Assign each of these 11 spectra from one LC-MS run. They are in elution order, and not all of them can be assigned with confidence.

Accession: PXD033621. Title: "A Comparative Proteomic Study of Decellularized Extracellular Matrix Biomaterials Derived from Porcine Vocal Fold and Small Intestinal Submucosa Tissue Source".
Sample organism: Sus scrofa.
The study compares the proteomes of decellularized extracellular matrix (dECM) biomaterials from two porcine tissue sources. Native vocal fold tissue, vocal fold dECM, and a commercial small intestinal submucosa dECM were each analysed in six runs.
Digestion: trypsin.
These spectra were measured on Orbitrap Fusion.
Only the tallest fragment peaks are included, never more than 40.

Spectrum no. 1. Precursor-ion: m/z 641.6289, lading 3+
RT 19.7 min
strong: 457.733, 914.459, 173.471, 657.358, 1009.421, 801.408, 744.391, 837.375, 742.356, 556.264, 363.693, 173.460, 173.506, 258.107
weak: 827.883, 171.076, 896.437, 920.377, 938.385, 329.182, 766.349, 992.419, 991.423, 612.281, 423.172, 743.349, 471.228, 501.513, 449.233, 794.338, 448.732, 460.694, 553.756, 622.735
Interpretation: DGPP[Oxidation]GPP[Oxidation]GSSGAP[Oxidation]GSP[Oxidation]GVSGPK, 30%; alternatively anything else, 70%
Observed mass: 1921.865 Da
Fragment annotation: 657.36: y7, 329.18: y7++, 744.39: y8, 801.41: y9, 914.46: y10, 457.73: y10++, 742.36: y17++, 794.34: b9, 938.39: b11, 1009.42: b12, 363.69: y8-H2O++, 448.73: y10-H2O++, 920.38: b11-H2O, 991.42: b12-H2O, 171.08: internal P[Oxidation]G, 258.11: internal P[Oxidation]GS, 449.23: y10-H2O++ M+1, 992.42: b12-H2O M+1

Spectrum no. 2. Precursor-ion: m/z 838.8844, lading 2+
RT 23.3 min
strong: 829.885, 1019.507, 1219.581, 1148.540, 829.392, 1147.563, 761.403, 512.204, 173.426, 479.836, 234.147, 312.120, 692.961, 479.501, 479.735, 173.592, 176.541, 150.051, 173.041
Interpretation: QAEEAEEQ[Deamidated]SNVNLSK, 40%; alternatively QAEEAEEQSN[Deamidated]VNLSK, 30%; alternatively QAEEAEEQSNVN[Deamidated]LSK, 15%
The peaks do not settle the modification site.
Observed mass: 1675.754 Da
Fragment annotation (first sequence): 234.15: y2, 761.40: y7, 1019.51: y9, 1148.54: y10, 1219.58: y11, 312.12: b3-NH3, 512.20: b5-NH3, 829.89: parent-H2O++

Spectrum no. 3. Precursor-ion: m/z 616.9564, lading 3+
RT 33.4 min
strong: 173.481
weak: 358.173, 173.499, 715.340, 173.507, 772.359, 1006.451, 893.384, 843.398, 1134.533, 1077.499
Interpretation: GPP[Oxidation]GPM[Oxidation]GPP[Oxidation]GLAGPP[Oxidation]GESGR, 10%; alternatively GP[Oxidation]P[Oxidation]GPMGPP[Oxidation]GLAGPP[Oxidation]GESGR, 5%; alternatively GPP[Oxidation]GP[Oxidation]MGPP[Oxidation]GLAGPP[Oxidation]GESGR, 5%; alternatively GPP[Oxidation]GPMGP[Oxidation]P[Oxidation]GLAGPP[Oxidation]GESGR, 5%; alternatively anything else, 75%
The peaks do not settle the modification site.
Observed mass: 1847.847 Da
Fragment annotation (first sequence): 715.34: y7, 358.17: y7++, 772.36: y8, 843.40: y9, 893.38: b10, 1077.50: b12, 1134.53: b13

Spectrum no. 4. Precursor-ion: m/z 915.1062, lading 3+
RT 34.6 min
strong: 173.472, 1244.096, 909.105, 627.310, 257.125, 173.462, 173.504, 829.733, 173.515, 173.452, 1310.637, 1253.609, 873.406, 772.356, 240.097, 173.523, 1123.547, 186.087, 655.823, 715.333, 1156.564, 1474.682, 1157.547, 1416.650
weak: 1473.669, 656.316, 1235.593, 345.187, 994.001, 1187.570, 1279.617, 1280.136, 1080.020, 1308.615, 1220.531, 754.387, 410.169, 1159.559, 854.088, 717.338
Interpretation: QGAP[Oxidation]GASGDRGPP[Oxidation]GPVGPP[Oxidation]GLTGPSGEP[Oxidation]GR, 35%; alternatively anything else, 65%
Observed mass: 2742.297 Da
Fragment annotation: 345.19: y3, 715.33: y7, 772.36: y8, 873.41: y9, 1156.56: y12, 1253.61: y13, 627.31: y13++, 1310.64: y14, 655.82: y14++, 994.00: y21++, 1080.02: y23++, 1123.55: y24++, 1187.57: y26++, 1244.10: y27++, 829.73: y27+++, 1279.62: y28++, 186.09: b2, 257.13: b3, 717.34: b16++, 1235.59: y13-H2O, 240.10: b3-NH3, 410.17: b5-NH3, 1220.53: b14-NH3, 1416.65: b16-NH3, 1473.67: b17-NH3, 909.11: parent-H2O+++, 1474.68: b17-NH3 M+1

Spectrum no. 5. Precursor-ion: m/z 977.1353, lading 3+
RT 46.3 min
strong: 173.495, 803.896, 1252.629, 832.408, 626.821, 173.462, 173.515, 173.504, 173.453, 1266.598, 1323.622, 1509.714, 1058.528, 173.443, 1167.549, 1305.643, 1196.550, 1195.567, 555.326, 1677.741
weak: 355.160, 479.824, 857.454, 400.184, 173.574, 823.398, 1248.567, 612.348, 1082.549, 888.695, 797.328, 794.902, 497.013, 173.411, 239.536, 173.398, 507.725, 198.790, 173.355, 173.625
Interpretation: GPTGSPGTSGP[Oxidation]P[Oxidation]GLAGPP[Oxidation]GSP[Oxidation]GPQGSTGPP[Oxidation]GIR, 20%; alternatively GPTGSP[Oxidation]GTSGPP[Oxidation]GLAGPP[Oxidation]GSP[Oxidation]GPQGSTGP[Oxidation]PGIR, 20%; alternatively anything else, 60%
The peaks do not settle the modification site.
Observed mass: 2928.384 Da
Fragment annotation (first sequence): 555.33: y5, 612.35: y6, 857.45: y9, 1252.63: y13, 626.82: y13++, 803.90: y17++, 832.41: y18++, 400.18: b5, 1195.57: b14, 1266.60: b15, 1323.62: b16, 823.40: y18-H2O++, 355.16: internal PP[Oxidation]GS

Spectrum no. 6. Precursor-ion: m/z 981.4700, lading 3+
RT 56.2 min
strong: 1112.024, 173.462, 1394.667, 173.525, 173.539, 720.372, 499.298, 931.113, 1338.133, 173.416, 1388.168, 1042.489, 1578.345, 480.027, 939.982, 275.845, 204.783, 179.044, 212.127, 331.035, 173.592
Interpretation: GPP[Oxidation]GPQGLP[Oxidation]GLAGAAGEP[Oxidation]GRDGNP[Oxidation]GSDGLPGR, 35%; alternatively anything else, 65%
Observed mass: 2941.388 Da
Fragment annotation: 499.30: y5, 1042.49: y11, 1112.02: y24++, 1338.13: y29++, 1394.67: y30++, 720.37: b8

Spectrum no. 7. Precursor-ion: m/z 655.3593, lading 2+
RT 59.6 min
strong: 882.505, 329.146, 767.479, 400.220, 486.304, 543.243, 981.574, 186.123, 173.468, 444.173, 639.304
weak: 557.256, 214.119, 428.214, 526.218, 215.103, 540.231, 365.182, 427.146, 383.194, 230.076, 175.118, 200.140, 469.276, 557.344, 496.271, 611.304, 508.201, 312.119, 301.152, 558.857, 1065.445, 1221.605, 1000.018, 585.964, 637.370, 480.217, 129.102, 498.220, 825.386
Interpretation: VN[Deamidated]NVDLPAPITR, 70%; alternatively VNN[Deamidated]VDLPAPITR, 30%
The peaks do not settle the modification site.
Observed mass: 1308.704 Da
Fragment annotation (first sequence): 175.12: y1, 486.30: y4, 557.34: y5, 767.48: y7, 882.51: y8, 981.57: y9, 215.10: b2, 329.15: b3, 428.21: b4, 543.24: b5, 469.28: y4-NH3, 637.37: y6-NH3, 312.12: b3-NH3, 526.22: b5-NH3, 639.30: b6-NH3, 301.15: a3, 400.22: a4, 186.12: internal NV-CO, 214.12: internal NV, 230.08: internal N[Deamidated]N, 444.17: internal N[Deamidated]NVD

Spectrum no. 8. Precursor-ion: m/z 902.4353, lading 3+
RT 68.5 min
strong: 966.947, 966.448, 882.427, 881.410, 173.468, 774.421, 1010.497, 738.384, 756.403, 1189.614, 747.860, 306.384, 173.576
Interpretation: GFTGLQGLP[Oxidation]GPP[Oxidation]GPSGDQGASGPAGPSGPR, 35%; alternatively anything else, 65%
Observed mass: 2704.284 Da
Fragment annotation: 738.38: y8, 882.43: y10, 1010.50: y12, 747.86: y17++, 881.41: y20++, 966.45: y22++, 774.42: b8, 756.40: b8-H2O, 966.95: y22++ M+1

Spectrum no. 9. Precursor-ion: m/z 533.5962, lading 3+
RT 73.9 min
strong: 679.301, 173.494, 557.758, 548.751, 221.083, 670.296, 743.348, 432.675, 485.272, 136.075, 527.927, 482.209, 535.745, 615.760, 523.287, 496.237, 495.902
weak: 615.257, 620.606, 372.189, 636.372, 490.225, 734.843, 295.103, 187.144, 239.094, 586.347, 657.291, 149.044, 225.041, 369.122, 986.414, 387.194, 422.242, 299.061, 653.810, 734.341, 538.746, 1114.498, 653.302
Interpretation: LKGADPEDVITGAFK and a calcium ion in place of two protons (+37.947 Da), position not fixed by the fragments, 90%
Observed mass: 1597.767 Da
Fragment annotation: 422.24: y4, 523.29: y5, 636.37: y6, 1114.50: y10, 557.76: y10++, 679.30: y13++, 743.35: y14++, 495.90: y14+++, 485.27: b5, 432.68: b8++, 482.21: b9++, 538.75: b10++, 653.30: b13++, 548.75: y10-H2O++, 670.30: y13-H2O++, 734.34: y14-H2O++, 372.19: internal KGAD, 496.24: y14+++ M+1, 653.81: b13++ M+1, 734.84: y14-H2O++ M+1

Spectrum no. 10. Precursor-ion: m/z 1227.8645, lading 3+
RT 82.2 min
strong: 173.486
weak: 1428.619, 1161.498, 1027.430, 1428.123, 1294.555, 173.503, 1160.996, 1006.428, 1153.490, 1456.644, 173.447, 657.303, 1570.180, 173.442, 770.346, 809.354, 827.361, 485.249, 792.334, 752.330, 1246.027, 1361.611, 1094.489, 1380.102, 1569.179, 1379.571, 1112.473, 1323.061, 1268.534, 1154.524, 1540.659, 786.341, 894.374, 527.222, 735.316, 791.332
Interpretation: GSQGSQGPAGPP[Oxidation]GPP[Oxidation]GPP[Oxidation]GPP[Oxidation]GPSGGGYDFGYEGDFYR, 35%; alternatively anything else, 65%
Observed mass: 3680.572 Da
Fragment annotation: 485.25: y3, 657.30: y5, 786.34: y6, 1006.43: y8, 1153.49: y9, 1268.53: y10, 1027.43: y19++, 1112.47: y21++, 1161.00: y22++, 1246.03: y24++, 1294.56: y25++, 1323.06: y26++, 1379.57: y27++, 1428.12: y28++, 1456.64: y29++, 1540.66: y31++, 1569.18: y32++, 770.35: b9, 827.36: b10, 1094.49: b13, 1361.61: b16, 527.22: b6-H2O, 752.33: b9-H2O, 809.35: b10-H2O, 1161.50: y22++ M+1, 1428.62: y28++ M+1

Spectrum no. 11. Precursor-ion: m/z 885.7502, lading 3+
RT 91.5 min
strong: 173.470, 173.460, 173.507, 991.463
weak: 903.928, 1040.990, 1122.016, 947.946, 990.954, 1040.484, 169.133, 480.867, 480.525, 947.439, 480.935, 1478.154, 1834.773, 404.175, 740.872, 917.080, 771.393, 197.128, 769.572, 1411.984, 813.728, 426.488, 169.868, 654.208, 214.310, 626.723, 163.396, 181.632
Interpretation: DTPVYVSSPTWENHN[Deamidated]GVFTTAGFK, 70%; alternatively DTPVYVSSPTWEN[Deamidated]HNGVFTTAGFK, 15%; alternatively anything else, 15%
The peaks do not settle the modification site.
Observed mass: 2654.229 Da
Fragment annotation (first sequence): 771.39: y7, 903.93: y16++, 947.44: y17++, 990.95: y18++, 1040.48: y19++, 1122.02: y20++, 947.95: y17++ M+1, 991.46: y18++ M+1, 1040.99: y19++ M+1